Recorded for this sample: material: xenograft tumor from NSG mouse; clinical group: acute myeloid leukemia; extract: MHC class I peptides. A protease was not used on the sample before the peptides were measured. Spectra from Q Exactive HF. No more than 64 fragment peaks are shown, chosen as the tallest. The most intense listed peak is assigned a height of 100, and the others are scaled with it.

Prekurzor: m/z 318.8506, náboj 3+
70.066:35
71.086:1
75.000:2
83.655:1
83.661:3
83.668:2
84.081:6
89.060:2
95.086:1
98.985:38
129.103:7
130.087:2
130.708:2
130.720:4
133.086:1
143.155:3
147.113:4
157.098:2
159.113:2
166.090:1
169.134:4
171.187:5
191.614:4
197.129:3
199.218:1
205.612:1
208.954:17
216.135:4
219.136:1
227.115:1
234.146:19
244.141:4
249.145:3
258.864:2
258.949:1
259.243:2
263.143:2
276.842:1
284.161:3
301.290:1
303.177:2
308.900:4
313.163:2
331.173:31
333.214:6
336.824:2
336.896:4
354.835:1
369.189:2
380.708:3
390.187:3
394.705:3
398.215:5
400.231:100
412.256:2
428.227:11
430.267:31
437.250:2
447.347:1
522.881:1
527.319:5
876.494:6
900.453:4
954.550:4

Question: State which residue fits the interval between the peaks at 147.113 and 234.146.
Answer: The spacing of 87.033 matches serine (S), whose residue mass is 87.032.

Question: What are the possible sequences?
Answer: SRSPPPVSK
Confidence: 0.99

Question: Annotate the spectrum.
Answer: 147.113 is y1, 234.146 is y2, 333.214 is y3, 430.267 is y4, 527.319 is y5, 244.141 is b2, 331.173 is b3, 166.090 is b3++, 428.227 is b4, 263.143 is b5++, 129.103 is y1-H2O, 130.087 is y1-NH3, 216.135 is y2-H2O, 412.256 is y4-H2O, 227.115 is b2-NH3, 313.163 is b3-H2O, 205.612 is b4-H2O++, 303.177 is a3, 400.231 is a4, 284.161 is internal PVS, 70.066 is imm(P), 84.081 is imm(K-NH3)